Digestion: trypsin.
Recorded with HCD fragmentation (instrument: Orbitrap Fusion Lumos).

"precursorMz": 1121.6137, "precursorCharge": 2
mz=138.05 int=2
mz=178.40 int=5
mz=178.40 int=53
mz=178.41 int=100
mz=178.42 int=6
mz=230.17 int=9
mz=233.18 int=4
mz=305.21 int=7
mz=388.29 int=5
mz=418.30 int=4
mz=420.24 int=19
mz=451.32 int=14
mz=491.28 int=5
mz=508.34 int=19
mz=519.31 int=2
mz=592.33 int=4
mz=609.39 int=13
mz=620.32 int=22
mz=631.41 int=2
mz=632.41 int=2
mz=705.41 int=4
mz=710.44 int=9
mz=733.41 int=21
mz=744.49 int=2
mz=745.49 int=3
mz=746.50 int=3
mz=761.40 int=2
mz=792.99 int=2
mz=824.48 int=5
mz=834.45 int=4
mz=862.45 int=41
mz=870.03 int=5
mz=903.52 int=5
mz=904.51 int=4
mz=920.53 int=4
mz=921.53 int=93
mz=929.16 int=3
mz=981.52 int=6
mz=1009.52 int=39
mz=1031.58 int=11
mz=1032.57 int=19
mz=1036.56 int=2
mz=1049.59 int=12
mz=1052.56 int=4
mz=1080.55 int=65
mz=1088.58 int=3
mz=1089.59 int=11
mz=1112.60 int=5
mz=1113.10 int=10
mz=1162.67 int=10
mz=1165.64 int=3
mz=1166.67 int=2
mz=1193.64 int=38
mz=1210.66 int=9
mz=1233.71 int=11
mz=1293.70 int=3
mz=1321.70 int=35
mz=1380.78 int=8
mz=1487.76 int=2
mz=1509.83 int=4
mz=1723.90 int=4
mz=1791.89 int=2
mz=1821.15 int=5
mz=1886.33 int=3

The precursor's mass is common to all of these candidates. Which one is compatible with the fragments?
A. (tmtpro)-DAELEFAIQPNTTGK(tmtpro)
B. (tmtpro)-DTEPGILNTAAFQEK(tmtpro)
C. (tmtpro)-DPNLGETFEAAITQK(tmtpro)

Answer A: (tmtpro)-DAELEFAIQPNTTGK(tmtpro).

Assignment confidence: 99%
Ion assignments:
451.32: y(1)
508.34: y(2)
609.39: y(3)
710.44: y(4)
824.48: y(5)
921.53: y(6)
1049.59: y(7)
1162.67: y(8)
1233.71: y(9)
1380.78: y(10)
1509.83: y(11)
420.24: b(1)
491.28: b(2)
620.32: b(3)
733.41: b(4)
862.45: b(5)
1009.52: b(6)
1080.55: b(7)
1193.64: b(8)
1321.70: b(9)
903.52: y(6)-H2O
904.51: y(6)-NH3
1031.58: y(7)-H2O
1032.57: y(7)-NH3
592.33: a(3)
705.41: a(4)
834.45: a(5)
981.52: a(6)
1052.56: a(7)
1165.64: a(8)
1293.70: a(9)
1112.60: parent-H2O 2+
1113.10: parent-NH3 2+
305.21: tag ion